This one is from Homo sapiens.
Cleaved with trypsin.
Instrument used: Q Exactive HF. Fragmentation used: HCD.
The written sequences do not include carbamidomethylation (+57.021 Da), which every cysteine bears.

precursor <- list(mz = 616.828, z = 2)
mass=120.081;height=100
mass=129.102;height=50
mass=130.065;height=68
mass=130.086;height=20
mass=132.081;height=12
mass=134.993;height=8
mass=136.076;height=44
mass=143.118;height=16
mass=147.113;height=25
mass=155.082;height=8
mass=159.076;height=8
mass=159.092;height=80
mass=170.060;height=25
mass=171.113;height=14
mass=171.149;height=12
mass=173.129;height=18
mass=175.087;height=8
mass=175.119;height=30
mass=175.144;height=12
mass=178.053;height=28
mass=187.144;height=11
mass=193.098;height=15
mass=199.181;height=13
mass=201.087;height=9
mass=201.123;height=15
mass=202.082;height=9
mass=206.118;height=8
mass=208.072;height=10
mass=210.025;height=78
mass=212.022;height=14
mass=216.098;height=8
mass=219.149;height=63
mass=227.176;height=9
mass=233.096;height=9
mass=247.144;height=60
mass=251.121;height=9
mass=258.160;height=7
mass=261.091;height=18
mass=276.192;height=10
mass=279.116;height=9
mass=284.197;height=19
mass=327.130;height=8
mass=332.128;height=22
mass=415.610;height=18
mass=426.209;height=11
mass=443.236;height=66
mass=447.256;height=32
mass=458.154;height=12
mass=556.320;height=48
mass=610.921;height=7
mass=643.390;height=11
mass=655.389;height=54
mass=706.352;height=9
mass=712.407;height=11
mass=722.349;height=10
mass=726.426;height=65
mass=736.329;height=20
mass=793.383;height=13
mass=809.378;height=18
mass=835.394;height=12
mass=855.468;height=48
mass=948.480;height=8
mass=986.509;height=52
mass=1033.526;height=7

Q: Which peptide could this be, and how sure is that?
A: VFMEAVLPNGR
Certainty: very strong, 99%

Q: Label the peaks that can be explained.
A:
y1: 175.119
y4: 443.236
y5: 556.320
y6: 655.389
y7: 726.426
y8: 855.468
y9: 986.509
b2: 247.144
y4-17: 426.209
a2: 219.149
internal MEA: 332.128
immonium F: 120.081
Likely also present: AVLLVGLCDSGK [z=2] - y1 147.113, b2 171.113, b3 284.197, y7 736.329, y8 835.394, y9 948.480